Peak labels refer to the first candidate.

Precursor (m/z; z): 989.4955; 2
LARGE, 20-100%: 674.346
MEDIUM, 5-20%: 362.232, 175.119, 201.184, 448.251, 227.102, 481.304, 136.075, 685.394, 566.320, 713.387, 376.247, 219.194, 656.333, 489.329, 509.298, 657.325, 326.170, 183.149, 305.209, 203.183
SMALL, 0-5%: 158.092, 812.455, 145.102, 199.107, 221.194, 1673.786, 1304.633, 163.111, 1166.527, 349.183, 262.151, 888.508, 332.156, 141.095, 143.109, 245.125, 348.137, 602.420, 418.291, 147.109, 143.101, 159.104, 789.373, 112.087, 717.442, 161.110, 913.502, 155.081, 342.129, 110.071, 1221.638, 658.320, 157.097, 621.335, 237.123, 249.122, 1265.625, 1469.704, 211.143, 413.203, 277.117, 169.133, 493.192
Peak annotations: immonium R-NH3 (112.087), y1-NH3+ (158.092), y1+ (175.119), int PE-CO (199.107), int PE (227.102), y2-NH3+ (245.125), int TF (249.122), y2+ (262.151), int FE (277.117), intact tag (305.209), int PEV (326.170), y3-NH3+ (332.156), int EDP (342.129), y3+ (349.183), b1+ (362.232), int PEVS (413.203), y4+ (448.251), a2+ (481.304), int TFED (493.192), b2+ (509.298), b3+ (566.320), y6-H2O+ (656.333), y6-NH3+ (657.325), y6+ (674.346), a4+ (685.394), b4+ (713.387), y7+ (789.373), b5+ (812.455), b6+ (913.502), y10+ (1166.527), y11+ (1265.625), b9+ (1304.633), y13+ (1469.704)
Likeliest peptide: (itraq8)-GFGFVTFEDPEVSSR (very high)
Elemental formula: C83[13C]7H132N21[15N]O28
Mass error: -1.1 ppm
Explained intensity: 70%
Bond coverage: 12 of 14
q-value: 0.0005
Protein: RRM domain-containing protein (PHATRDRAFT_41450, B7GE93)
Species: Phaeodactylum tricornutum
Residues the ladder does not order: F7-E8, P10-E11

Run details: Sample species: Phaeodactylum tricornutum. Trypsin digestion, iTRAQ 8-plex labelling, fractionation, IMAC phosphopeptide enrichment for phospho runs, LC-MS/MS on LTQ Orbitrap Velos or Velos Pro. Enzyme: trypsin. Recorded on LTQ Orbitrap Velos.